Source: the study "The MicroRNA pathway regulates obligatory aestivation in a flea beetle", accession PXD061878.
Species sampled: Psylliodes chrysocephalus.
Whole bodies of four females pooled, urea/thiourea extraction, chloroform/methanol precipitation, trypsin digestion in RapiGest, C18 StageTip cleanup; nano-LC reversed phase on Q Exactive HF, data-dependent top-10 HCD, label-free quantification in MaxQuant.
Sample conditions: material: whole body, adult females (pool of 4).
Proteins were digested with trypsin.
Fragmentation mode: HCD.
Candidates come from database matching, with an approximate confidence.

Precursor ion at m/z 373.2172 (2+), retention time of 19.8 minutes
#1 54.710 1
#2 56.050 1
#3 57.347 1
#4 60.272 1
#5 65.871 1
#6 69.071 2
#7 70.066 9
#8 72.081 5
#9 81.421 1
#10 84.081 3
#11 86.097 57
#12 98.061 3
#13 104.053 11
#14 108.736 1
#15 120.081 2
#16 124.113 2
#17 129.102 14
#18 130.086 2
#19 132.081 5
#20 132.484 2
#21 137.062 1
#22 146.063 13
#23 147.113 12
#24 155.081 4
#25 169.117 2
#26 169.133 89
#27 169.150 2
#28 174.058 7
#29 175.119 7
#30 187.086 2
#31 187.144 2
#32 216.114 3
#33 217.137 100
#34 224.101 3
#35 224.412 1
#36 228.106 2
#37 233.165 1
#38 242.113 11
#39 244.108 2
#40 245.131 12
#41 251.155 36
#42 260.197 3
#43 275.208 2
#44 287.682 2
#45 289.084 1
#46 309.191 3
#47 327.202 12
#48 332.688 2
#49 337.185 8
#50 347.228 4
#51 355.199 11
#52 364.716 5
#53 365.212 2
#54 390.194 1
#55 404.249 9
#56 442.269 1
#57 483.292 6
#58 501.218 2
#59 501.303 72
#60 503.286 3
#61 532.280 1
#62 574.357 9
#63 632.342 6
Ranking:
  IMPGSIK (99%)
Elemental formula: C33H60N8O9S; Organism: Psylliodes chrysocephalus; Residues whose order the peaks leave open: none
Labelled peaks: imm P at 70.066, imm K-NH3 at 84.081, imm L/I at 86.097, imm M at 104.053, y1-H2O at 129.102, y1-NH3 at 130.086, y1 at 147.113, int PG at 155.081, a2 at 217.137, int PGS-H2O at 224.101, int PGS at 242.113, b2 at 245.131, y5++ at 251.155, y2 at 260.197, y3 at 347.228, int PGSI at 355.199, y4 at 404.249, y5-H2O at 483.292, y5 at 501.303, y6 at 632.342